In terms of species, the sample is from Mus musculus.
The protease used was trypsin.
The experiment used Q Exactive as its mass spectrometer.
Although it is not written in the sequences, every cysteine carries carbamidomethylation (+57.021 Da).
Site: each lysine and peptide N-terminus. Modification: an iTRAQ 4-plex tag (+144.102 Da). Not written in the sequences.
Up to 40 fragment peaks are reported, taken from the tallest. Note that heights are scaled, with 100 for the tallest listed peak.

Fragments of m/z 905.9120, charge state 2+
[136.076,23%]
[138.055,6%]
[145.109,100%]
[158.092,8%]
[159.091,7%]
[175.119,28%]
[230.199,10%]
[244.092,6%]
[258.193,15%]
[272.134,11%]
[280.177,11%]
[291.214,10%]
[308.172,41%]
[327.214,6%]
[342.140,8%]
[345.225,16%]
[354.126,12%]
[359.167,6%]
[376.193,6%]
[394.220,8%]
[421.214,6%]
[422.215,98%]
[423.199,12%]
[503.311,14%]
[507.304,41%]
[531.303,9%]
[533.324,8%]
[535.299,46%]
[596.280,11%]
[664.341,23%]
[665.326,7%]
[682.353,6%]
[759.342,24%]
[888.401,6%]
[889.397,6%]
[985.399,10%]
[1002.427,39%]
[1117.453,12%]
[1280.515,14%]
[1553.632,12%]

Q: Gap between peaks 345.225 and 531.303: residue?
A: The step is 186.078; tryptophan (W) has residue mass 186.079 and matches it.

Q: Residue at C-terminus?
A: Arginine, symbol R.

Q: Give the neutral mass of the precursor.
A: It comes to 1809.809 Da, via (m/z − 1.00728) × 2.

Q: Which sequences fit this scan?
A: ISWYDNEYGYSNR
Probability: 99%
Also possible: none

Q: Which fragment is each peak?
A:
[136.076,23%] imm. Y
[138.055,6%] ?
[145.109,100%] cleaved tag
[158.092,8%] y_1-NH3
[159.091,7%] imm. W
[175.119,28%] y_1
[230.199,10%] a_1
[244.092,6%] ?
[258.193,15%] b_1
[272.134,11%] y_2-NH3
[280.177,11%] ?
[291.214,10%] ?
[308.172,41%] ?
[327.214,6%] b_2-H2O
[342.140,8%] ?
[345.225,16%] b_2
[354.126,12%] ?
[359.167,6%] y_3-NH3
[376.193,6%] y_3
[394.220,8%] ?
[421.214,6%] ?
[422.215,98%] ?
[423.199,12%] ?
[503.311,14%] a_3
[507.304,41%] ?
[531.303,9%] b_3
[533.324,8%] ?
[535.299,46%] ?
[596.280,11%] y_5
[664.341,23%] ?
[665.326,7%] ?
[682.353,6%] ?
[759.342,24%] y_6
[888.401,6%] ?
[889.397,6%] ?
[985.399,10%] y_8-NH3
[1002.427,39%] y_8
[1117.453,12%] y_9
[1280.515,14%] y_10
[1553.632,12%] y_12

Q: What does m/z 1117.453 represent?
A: m/z 1117.453 is due to y_9, that is, the last 9 residues (DNEYGYSNR), charge 1+.